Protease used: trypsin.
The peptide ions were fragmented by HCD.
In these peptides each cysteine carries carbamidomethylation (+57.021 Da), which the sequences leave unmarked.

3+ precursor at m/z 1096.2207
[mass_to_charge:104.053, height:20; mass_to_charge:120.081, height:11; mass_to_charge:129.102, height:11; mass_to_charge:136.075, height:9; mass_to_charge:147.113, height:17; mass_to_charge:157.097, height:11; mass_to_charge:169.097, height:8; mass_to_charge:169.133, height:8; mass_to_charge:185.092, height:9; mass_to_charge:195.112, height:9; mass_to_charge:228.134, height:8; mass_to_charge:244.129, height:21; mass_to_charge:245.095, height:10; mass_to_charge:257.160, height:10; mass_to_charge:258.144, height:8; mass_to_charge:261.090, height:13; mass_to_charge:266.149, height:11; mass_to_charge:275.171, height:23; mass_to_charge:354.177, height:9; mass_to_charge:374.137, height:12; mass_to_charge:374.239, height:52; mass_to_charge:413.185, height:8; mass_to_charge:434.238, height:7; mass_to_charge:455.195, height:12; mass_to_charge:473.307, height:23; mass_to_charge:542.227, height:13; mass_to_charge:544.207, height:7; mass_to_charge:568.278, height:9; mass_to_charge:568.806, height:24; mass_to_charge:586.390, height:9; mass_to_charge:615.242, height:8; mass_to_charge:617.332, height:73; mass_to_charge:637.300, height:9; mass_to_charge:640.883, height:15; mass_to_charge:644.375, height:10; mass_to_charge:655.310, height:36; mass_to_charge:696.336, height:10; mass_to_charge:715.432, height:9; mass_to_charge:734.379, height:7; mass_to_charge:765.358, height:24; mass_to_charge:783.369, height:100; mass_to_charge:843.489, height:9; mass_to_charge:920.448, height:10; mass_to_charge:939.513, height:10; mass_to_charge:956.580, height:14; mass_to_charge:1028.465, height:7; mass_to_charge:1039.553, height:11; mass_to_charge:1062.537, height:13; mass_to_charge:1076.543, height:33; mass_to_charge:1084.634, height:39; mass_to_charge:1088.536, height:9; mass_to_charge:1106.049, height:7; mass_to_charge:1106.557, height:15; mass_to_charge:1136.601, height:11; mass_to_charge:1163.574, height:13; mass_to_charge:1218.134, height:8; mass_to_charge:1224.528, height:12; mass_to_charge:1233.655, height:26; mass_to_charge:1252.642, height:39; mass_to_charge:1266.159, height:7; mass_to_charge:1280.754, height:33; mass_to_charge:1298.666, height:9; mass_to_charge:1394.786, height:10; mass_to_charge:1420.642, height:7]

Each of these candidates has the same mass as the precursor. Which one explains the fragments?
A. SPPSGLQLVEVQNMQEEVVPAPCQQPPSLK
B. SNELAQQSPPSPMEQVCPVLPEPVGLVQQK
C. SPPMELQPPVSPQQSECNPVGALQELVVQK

Candidate C: SPPMELQPPVSPQQSECNPVGALQELVVQK.

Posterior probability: 99%
Annotated peaks: 104.053 (imm(M)), 129.102 (y1-H2O), 147.113 (y1), 157.097 (a2), 185.092 (b2), 195.112 (PP internal), 228.134 (VQ internal), 257.160 (y2-H2O), 258.144 (y2-NH3), 261.090 (ME internal), 275.171 (y2), 354.177 (PQQ internal), 374.239 (y3), 413.185 (b4), 455.195 (PPME internal), 473.307 (y4), 542.227 (b5), 568.278 (PPMEL internal), 586.390 (y5), 637.300 (b6-H2O), 640.883 (y12^2), 655.310 (b6), 696.336 (PPMELQ internal), 715.432 (y6), 765.358 (b7-H2O), 783.369 (b7), 843.489 (y7), 956.580 (y8), 1062.537 (y19^2), 1076.543 (b10), 1084.634 (y10), 1106.049 (y20^2), 1106.557 (y20^2+i), 1163.574 (b11), 1252.642 (y23^2), 1280.754 (y12), 1394.786 (y13)